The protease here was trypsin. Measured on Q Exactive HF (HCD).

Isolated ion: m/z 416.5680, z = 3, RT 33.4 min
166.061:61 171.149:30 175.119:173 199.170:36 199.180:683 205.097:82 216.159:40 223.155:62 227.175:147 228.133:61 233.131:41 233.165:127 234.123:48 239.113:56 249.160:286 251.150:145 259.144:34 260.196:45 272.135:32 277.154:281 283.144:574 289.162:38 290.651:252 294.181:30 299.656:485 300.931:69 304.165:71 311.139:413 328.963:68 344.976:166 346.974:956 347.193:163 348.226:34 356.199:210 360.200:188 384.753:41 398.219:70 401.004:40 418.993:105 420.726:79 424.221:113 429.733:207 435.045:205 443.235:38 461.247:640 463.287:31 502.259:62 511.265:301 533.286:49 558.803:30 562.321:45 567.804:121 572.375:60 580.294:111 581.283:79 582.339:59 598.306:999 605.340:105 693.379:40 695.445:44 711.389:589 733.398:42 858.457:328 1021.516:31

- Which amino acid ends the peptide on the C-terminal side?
  Arginine (R)

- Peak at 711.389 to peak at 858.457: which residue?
  The residue mass of phenylalanine (F) is 147.068, which matches the gap of 147.068.

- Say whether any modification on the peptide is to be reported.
  Modifications to report: none.

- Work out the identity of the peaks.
  175.119 = y1, 289.162 = y2, 360.200 = y3, 461.247 = y4, 598.306 = y5, 299.656 = y5 2+, 711.389 = y6, 356.199 = y6 2+, 858.457 = y7, 429.733 = y7 2+, 1021.516 = y8, 511.265 = y8 2+, 567.804 = y9 2+, 227.175 = b2, 272.135 = y2-NH3, 443.235 = y4-H2O, 580.294 = y5-H2O, 581.283 = y5-NH3, 290.651 = y5-H2O 2+, 693.379 = y6-H2O, 347.193 = y6-H2O 2+, 420.726 = y7-H2O 2+, 502.259 = y8-H2O 2+, 558.803 = y9-H2O 2+, 199.180 = a2, 223.155 = internal IH-CO, 239.113 = internal HT, 249.160 = internal LY-CO, 251.150 = internal IH, 277.154 = internal LY, 283.144 = internal YF-CO, 311.139 = internal YF, 398.219 = internal FIH, 424.221 = internal LYF

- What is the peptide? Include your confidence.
  ILYFIHTANR
Probability correct: 99%

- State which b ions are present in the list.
  b2.